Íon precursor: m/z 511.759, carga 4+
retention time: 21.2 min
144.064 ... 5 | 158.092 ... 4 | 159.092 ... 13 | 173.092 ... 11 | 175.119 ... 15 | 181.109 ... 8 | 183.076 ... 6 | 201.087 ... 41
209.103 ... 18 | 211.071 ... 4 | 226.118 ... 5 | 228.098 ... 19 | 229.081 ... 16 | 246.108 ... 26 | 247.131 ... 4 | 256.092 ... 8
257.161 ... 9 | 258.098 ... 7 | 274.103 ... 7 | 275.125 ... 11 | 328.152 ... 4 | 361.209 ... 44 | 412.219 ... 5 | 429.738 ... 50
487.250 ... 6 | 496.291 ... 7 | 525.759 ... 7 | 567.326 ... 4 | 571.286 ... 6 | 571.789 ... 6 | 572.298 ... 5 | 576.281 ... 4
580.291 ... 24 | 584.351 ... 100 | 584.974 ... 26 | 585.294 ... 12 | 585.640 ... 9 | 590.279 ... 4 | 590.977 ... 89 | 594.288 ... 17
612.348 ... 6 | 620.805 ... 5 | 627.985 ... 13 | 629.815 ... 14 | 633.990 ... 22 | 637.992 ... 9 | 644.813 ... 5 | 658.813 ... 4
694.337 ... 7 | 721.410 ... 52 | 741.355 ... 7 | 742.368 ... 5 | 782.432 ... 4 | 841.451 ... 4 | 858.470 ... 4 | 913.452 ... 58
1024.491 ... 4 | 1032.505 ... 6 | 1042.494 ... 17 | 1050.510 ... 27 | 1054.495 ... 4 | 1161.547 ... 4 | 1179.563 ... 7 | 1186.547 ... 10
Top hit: (+57.02)-SEGGRIEVWDHHAPQLR (0.70) or SE(+57.02)GGRIEVWDHHAPQLR (0.15)
Too few site-determining ions to place the modification firmly.
From protein: 12S seed storage protein CRB (CRB, P15456)
Location: 46-62
Annotated peaks (best match): [(175.119, "y1"), (257.161, "y4^2"), (584.351, "y5"), (721.410, "y6"), (361.209, "y6^2"), (858.470, "y7"), (429.738, "y7^2"), (487.250, "y8^2"), (580.291, "y9^2"), (590.977, "y15^3"), (633.990, "y16^3"), (274.103, "b2"), (1186.547, "b10"), (158.092, "y1-NH3"), (496.291, "y4-NH3"), (567.326, "y5-NH3"), (571.286, "y9-H2O^2"), (742.368, "y12-NH3^2"), (256.092, "b2-H2O"), (1054.495, "b9-NH3"), (246.108, "a2"), (181.109, "int HA-CO"), (209.103, "int HA"), (226.118, "int PQ"), (247.131, "int HH-CO"), (275.125, "int HH"), (159.092, "imm W"), (571.789, "y9-H2O^2 13C")]

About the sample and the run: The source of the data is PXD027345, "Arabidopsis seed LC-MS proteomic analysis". Derived from Arabidopsis thaliana. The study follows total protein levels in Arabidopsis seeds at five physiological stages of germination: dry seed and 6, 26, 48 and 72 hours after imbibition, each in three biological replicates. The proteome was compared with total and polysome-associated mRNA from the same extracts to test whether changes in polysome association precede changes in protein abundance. Digestion was done with trypsin. Run on Q Exactive HF, fragmented with HCD.